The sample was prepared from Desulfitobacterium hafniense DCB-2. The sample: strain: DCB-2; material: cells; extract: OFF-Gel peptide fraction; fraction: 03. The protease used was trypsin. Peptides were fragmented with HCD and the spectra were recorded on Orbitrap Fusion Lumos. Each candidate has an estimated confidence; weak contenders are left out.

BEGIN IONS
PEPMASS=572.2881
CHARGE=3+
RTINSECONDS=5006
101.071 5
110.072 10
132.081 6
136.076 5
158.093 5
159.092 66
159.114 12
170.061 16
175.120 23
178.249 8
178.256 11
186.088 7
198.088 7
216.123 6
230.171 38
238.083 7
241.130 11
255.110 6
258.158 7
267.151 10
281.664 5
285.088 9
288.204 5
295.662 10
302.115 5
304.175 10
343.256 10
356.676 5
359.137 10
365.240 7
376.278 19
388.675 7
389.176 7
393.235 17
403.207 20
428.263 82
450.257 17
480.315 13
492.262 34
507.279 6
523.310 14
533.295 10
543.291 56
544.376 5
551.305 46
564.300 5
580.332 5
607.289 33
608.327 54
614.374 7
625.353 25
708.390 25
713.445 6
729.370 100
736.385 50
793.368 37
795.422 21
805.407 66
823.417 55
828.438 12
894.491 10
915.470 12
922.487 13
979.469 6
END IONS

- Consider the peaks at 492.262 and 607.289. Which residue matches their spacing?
  Subtraction gives 115.027, which matches the residue mass of aspartate (D) (115.027).

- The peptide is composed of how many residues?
  Residue count: 13.

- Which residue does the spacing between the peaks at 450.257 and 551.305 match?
  Observed difference: 101.048. Matching residue: threonine (T). Residue mass: 101.048.

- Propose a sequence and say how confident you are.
  (tmt)-YGTGQSVWDGIM(ox)R
ID confidence: 99%

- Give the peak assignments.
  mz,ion
729.37,y6-64
428.26,y4-64
159.09,imm W
805.41,b6-18
543.29,y5-64
823.42,b6
608.33,b4
736.39,b5
551.31,b3
230.17,tag ion
793.37,y6
492.26,y4
607.29,y5
708.39,a5
175.12,y1
795.42,a6
450.26,b2
393.24,b1
523.31,a3
922.49,b7
915.47,y8-64
828.44,y7-64
533.30,b3-18
894.49,a7
359.14,internal WDG
258.16,y2-64
365.24,a1
388.68,y6-17^2
186.09,internal GQ
979.47,y8
158.09,y1-17
101.07,imm Q
136.08,imm Y
302.12,internal WD
580.33,a4

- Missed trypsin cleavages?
  Missed sites: 0.

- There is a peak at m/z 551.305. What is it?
  The ion b3 gives the peak at m/z 551.305; it corresponds to the first 3 residues (YGT), charge 1+.

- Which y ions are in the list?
  y1, y4, y5, y6 and y8.